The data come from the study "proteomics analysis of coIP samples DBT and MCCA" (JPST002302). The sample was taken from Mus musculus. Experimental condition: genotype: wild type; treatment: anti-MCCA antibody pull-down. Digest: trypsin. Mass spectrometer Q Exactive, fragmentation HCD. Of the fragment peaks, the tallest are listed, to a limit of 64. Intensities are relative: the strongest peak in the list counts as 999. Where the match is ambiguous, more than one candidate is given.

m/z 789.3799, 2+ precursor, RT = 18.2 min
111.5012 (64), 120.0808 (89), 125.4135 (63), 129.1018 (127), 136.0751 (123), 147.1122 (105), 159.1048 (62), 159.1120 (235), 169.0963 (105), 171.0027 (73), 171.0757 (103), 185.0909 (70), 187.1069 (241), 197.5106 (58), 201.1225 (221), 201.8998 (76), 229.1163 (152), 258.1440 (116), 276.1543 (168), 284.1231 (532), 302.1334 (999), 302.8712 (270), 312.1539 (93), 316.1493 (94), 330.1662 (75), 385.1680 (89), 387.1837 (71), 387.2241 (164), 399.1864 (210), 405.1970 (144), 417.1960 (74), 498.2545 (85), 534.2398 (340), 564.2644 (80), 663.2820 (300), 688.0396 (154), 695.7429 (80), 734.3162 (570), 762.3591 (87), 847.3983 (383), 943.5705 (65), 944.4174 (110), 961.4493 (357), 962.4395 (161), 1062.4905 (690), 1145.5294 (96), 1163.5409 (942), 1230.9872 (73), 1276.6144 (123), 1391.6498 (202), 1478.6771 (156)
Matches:
1. VSDLTTNLAEEEEK (99%)
PTMs: none
Precursor error: -1.0 ppm
Bonds covered: 13 of 13
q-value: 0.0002
Source protein: Myosin-11 (Myh11, O08638)
Location: 1008-1021
Order not fixed by the main ion series: none
Identified fragments:
111.5012 64 ?
120.0808 89 ?
125.4135 63 ?
129.1018 127 y1-H2O
136.0751 123 ?
147.1122 105 y1
159.1048 62 ?
159.1120 235 a2
169.0963 105 b2-H2O
171.0027 73 ?
171.0757 103 ?
185.0909 70 ?
187.1069 241 b2
197.5106 58 ?
201.1225 221 int DL-CO
201.8998 76 ?
229.1163 152 int DL
258.1440 116 y2-H2O
276.1543 168 y2
284.1231 532 b3-H2O
302.1334 999 b3
302.8712 270 ?
312.1539 93 int DLT-H2O
316.1493 94 int SDL
330.1662 75 int DLT
385.1680 89 ?
387.1837 71 y3-H2O
387.2241 164 ?
399.1864 210 ?
405.1970 144 y3
417.1960 74 int SDLT
498.2545 85 b5-H2O
534.2398 340 y4
564.2644 80 ?
663.2820 300 y5
688.0396 154 ?
695.7429 80 ?
734.3162 570 y6
762.3591 87 ?
847.3983 383 y7
943.5705 65 ?
944.4174 110 y8-NH3
961.4493 357 y8
962.4395 161 ?
1062.4905 690 y9
1145.5294 96 y10-H2O
1163.5409 942 y10
1230.9872 73 ?
1276.6144 123 y11
1391.6498 202 y12
1478.6771 156 y13